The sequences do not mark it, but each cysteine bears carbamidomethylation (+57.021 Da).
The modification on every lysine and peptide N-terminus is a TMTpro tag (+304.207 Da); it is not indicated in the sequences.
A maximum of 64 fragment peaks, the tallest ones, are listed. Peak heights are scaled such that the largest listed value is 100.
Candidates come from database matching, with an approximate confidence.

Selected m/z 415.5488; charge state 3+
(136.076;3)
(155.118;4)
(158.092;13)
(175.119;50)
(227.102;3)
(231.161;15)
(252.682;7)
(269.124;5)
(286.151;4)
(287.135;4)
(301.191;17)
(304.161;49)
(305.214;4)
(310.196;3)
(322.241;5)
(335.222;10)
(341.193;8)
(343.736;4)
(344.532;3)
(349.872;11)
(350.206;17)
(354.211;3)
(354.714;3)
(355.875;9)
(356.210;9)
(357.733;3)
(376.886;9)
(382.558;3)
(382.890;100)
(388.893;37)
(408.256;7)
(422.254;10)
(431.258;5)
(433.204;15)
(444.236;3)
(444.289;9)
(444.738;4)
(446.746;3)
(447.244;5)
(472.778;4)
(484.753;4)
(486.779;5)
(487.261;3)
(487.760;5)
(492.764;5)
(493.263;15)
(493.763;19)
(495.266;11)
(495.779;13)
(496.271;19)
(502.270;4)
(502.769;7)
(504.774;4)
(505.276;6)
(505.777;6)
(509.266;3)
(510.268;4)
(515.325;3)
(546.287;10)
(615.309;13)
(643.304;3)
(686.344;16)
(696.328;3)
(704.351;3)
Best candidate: RAS(ph)LEER
Match probability: 99%
Mods: phosphorylation on S3; Molecular formula: C42[13C]7H87N14[15N]2O19P; Monoisotopic mass: 1243.6247 Da; Bonds covered: 5 of 6; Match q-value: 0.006; From protein: Peroxisome biogenesis factor 10 (PEX10, O60683); Position in protein: 259-265; Organism: Homo sapiens; Precursor neutral mass: 1243.625 Da
Annotation: 175.119 y1, 304.161 y2, 433.204 y3, 546.287 y4, 231.161 b1^2, 158.092 y1-NH3, 286.151 y2-H2O, 287.135 y2-NH3, 615.309 y5-H3PO4, 686.344 y6-H3PO4, 515.325 b2-NH3, 301.191 b3-H3PO4^2, 357.733 b4-H3PO4^2, 422.254 b5-H3PO4^2, 486.779 b6-H3PO4^2, 382.890 parent-H3PO4^3, 305.214 whole tag

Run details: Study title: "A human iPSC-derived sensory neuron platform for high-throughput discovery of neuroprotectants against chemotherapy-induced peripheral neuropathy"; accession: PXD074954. The sample analysed here came from Homo sapiens. Sample conditions: run type: fraction series; extract: Fe-NTA phosphopeptide enrichment; fraction: 19. The enzyme used for digestion was trypsin. Spectra from Orbitrap Ascend, fragmentation method HCD.